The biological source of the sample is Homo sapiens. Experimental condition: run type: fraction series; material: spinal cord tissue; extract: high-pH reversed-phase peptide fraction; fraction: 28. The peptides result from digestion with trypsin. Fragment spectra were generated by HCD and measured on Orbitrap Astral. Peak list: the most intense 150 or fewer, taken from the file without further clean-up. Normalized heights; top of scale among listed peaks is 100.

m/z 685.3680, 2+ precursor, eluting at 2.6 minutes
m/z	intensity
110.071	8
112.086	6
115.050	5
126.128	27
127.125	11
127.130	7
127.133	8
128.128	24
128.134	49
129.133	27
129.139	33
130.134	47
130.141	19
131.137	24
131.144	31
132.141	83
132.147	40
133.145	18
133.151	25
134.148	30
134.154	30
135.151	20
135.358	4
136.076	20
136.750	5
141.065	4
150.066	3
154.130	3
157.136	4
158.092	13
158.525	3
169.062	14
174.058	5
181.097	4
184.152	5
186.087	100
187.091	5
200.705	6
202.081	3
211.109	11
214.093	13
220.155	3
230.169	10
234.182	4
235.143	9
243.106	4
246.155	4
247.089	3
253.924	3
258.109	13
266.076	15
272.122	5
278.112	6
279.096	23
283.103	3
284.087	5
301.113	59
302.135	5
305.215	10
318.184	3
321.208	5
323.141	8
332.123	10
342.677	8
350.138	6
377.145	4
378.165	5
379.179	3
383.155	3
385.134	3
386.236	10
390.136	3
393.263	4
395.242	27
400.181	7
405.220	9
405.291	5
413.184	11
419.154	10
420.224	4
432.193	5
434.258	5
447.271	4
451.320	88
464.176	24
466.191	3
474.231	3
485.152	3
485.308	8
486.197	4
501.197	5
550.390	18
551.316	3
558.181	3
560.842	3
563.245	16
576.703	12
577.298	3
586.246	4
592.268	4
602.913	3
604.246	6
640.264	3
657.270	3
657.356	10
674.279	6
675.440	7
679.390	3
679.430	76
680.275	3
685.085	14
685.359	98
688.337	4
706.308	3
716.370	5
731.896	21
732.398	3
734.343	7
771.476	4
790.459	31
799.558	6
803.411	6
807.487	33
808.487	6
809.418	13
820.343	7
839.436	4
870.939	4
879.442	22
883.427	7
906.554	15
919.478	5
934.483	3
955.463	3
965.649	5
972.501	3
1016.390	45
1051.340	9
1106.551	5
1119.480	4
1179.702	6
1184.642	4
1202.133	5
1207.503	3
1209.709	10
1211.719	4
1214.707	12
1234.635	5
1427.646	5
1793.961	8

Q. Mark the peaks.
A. 451.320 [y1]; 550.390 [y2]; 679.430 [y3]; 807.487 [y4]; 906.554 [y5]; 1184.642 [y7]; 186.087 [b2]; 301.113 [b3]; 464.176 [b4]; 563.245 [b5]; 820.343 [b7]; 790.459 [y4-NH3]; 395.242 [y4-H2O++]; 169.062 [b2-NH3]; 283.103 [b3-H2O]; 284.087 [b3-NH3]; 674.279 [b6-NH3]; 158.092 [a2]; 258.109 [int. QE]; 279.096 [int. DY]; 378.165 [int. DYV]; 136.076 [Y immonium]; 305.215 [intact tag]; 126.128 [reporter]; 127.125 [reporter]; 127.130 [reporter]; 127.133 [reporter]; 128.128 [reporter]; 128.134 [reporter]; 129.133 [reporter]; 129.139 [reporter]; 130.134 [reporter]; 130.141 [reporter]; 131.137 [reporter]; 131.144 [reporter]; 132.141 [reporter]; 132.147 [reporter]; 133.145 [reporter]; 133.151 [reporter]; 134.148 [reporter]; 134.154 [reporter]; 135.151 [reporter]; 187.091 [b2 13C]; 808.487 [y4 13C]

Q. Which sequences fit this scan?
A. NADYVQEVK[TMTpro]
Match confidence: 99%

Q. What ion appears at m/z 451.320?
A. Identity of m/z 451.320: y1 - the last residue (K), charge 1+.